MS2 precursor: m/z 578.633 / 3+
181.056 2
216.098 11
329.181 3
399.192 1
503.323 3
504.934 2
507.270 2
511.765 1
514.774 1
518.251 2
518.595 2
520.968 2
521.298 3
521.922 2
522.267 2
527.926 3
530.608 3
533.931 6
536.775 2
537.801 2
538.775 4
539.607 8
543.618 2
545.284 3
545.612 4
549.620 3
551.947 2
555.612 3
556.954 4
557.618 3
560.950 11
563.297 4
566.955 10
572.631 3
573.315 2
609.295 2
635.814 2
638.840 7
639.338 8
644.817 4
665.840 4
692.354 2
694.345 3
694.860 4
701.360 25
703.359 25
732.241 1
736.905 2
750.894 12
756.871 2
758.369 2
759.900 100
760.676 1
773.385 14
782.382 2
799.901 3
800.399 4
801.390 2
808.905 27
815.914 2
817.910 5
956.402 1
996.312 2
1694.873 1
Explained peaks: b2 at 216.098 | b3 at 329.181 | b9++ at 536.775 | y9++ at 537.801 | y14+++ at 549.620 | parent-H2O+++ at 572.631 | y10++ at 573.315 | y11++ at 638.840 | y11++ isotope at 639.338 | y12-H2O++ at 694.345 | y12++ at 703.359 | y13-H2O++ at 750.894 | y13++ at 759.900 | b13++ at 773.385 | b14-H2O++ at 799.901 | b14-NH3++ at 800.399 | b14++ at 808.905
Top candidate: SQLEMARQKKESEAV (secure)
Mods: none | Elemental formula: C71H124N22O26S | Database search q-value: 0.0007 | Source protein: Moesin (MSN, P26038) | Protein's organism: Homo sapiens | Neutral mass: 1732.877 Da | Residues the ladder does not order: R7-K9, K10-E13

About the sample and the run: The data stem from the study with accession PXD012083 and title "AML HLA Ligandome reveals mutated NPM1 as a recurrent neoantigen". In terms of species, the sample is from Homo sapiens. The study profiles HLA class I and class II (HLA-DR) ligandomes of primary acute myeloid leukemia tumor samples and two AML cell lines to look for endogenous neoantigens from recurrent shared mutations such as NPM1. Thirteen patient PBMC samples were each measured three times with complementary acquisition methods on an Orbitrap Elite, and the cell lines were measured on a Fusion Lumos. Experimental condition: material: peripheral blood mononuclear cells; clinical group: acute myeloid leukemia; extract: HLA-bound peptides (immunoprecipitation). No protease digestion was performed before the peptides were measured. The data were collected using CID fragmentation.